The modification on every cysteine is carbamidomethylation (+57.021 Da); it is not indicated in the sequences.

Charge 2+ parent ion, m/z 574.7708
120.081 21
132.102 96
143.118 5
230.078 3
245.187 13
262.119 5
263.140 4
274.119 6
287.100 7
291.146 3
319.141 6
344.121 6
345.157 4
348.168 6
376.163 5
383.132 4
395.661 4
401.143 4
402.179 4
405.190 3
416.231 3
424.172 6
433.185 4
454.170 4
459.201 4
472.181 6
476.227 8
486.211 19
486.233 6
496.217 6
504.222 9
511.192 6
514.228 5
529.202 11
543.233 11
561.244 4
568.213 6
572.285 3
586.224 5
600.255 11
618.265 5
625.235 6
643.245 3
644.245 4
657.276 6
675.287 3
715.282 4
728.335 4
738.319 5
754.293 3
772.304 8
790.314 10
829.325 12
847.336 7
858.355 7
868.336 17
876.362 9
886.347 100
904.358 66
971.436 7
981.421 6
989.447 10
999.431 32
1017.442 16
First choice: GGFGGGAGGGDGGIL (firm)
Mods: none
Elemental formula: C48H73N15O18
Theoretical neutral mass: 1147.5258 Da
Error: +1.1 ppm
Share of listed intensity explained: 75%
Bond coverage: 12 of 14
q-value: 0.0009
Source protein: Keratin, type I cytoskeletal 9 (KRT9, P35527)
Position in protein: 135-149
Protein's organism: Homo sapiens
Peak identities: {"120.081": "F immonium", "132.102": "y1", "230.078": "internal GGD", "245.187": "y2", "262.119": "b3", "287.100": "internal GGGD", "291.146": "a4", "319.141": "b4", "348.168": "a5", "376.163": "b5", "405.190": "a6", "433.185": "b6", "476.227": "a7", "486.211": "b7-H2O", "504.222": "b7", "543.233": "b8-H2O", "561.244": "b8", "600.255": "b9-H2O", "618.265": "b9", "657.276": "b10-H2O", "675.287": "b10", "772.304": "b11-H2O", "790.314": "b11", "829.325": "b12-H2O", "847.336": "b12", "876.362": "a13", "886.347": "b13-H2O", "904.358": "b13", "989.447": "a14", "999.431": "b14-H2O", "1017.442": "b14"}

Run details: Sample organism: Homo sapiens. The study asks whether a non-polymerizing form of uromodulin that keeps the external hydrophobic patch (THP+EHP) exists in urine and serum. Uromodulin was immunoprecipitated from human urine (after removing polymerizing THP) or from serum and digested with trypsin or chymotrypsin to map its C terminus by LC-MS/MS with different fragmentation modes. Experimental condition: method: Orbitrap Fusion Lumos, chymotrypsin digest, EThcD. For digestion, chymotrypsin was used. The spectra were recorded with HCD fragmentation.